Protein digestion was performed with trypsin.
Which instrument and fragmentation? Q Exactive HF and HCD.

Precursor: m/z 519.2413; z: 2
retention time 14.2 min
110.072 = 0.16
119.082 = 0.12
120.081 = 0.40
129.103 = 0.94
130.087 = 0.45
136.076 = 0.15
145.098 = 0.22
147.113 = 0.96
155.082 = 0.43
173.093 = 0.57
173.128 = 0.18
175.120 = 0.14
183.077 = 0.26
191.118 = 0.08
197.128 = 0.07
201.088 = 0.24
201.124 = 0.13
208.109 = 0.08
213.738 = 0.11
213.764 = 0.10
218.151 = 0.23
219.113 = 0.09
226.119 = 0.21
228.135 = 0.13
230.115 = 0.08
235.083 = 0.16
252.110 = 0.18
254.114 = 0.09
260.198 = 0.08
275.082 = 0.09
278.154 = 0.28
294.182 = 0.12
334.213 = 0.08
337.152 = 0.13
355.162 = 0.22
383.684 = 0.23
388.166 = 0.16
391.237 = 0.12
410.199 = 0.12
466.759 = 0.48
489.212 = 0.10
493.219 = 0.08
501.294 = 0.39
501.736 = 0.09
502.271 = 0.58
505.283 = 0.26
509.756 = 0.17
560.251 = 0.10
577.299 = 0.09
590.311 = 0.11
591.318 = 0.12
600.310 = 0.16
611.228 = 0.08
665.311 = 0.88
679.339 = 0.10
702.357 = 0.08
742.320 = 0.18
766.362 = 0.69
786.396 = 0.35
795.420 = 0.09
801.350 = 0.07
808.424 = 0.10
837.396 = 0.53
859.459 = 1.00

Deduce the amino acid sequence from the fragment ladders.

Precursor at m/z 519.2413 and 2+, hence neutral mass 1036.468 Da.

Stepping through the y ions from the C-terminus, beginning from water plus a proton (19.018):
y1 147.113: +128.095 = K
y2 278.154: +131.041 = M
y3 391.237: +113.083 = L/I
y4 505.283: +114.046 = N
y5 665.311: +160.028 = C(+57.02)
y6 766.362: +101.051 = T
y7 837.396: +71.034 = A
Remainder from the last y ion to MH+: 200.08 = a mass that would fit A + E

Partial sequence: {200.08}ATC[Carbamidomethyl]NLMK. Read L as L or I.

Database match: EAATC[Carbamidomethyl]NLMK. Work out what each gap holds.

EA accounts for the 200.08 gap (calc. 200.080).
The whole peptide comes to 1036.468 Da, against 1036.468 measured.

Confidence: high, 99%
Peaks accounted for:
* 147.113 = y1
* 278.154 = y2
* 391.237 = y3
* 505.283 = y4
* 665.311 = y5
* 766.362 = y6
* 383.684 = y6^2+
* 837.396 = y7
* 201.088 = b2
* 129.103 = y1-18
* 130.087 = y1-17
* 410.199 = y7-18^2+
* 183.077 = b2-18
* 254.114 = b3-18
* 355.162 = b4-18
* 742.320 = b7-18
* 173.093 = a2
* 388.166 = C[Carbamidomethyl]NL internal
* 489.212 = TC[Carbamidomethyl]NL internal